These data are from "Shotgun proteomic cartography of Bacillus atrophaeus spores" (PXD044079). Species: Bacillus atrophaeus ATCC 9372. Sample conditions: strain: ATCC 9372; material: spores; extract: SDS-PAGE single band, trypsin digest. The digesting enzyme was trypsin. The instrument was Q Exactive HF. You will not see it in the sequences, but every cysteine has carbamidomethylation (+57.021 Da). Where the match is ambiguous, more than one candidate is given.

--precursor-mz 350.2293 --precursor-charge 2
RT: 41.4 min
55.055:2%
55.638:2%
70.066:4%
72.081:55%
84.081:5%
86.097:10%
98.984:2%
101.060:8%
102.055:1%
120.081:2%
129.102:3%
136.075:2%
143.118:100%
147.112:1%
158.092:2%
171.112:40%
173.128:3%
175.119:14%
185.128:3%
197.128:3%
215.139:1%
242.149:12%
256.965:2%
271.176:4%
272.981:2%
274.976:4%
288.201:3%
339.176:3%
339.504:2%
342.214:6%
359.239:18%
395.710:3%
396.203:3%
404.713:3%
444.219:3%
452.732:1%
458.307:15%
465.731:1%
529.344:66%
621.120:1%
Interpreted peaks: 175.119: y1 | 288.201: y2 | 359.239: y3 | 458.307: y4 | 529.344: y5 | 171.112: b2 | 242.149: b3 | 158.092: y1-NH3 | 271.176: y2-NH3 | 342.214: y3-NH3 | 143.118: a2 | 185.128: int AL | 72.081: imm(V) | 86.097: imm(L/I)
Possible sequences: {"AVAVALR": "very high, 99%"}
Modifications: none
Formula: C31H58N10O8
Monoisotopic mass: 698.4439 Da
Precursor mass error: +0.2 ppm
Protein: ATP-dependent protease ATPase subunit HslU (hslU, A0ABM5LW89)
Observed mass: 698.444 Da
Stretches of unproven order: A1-V2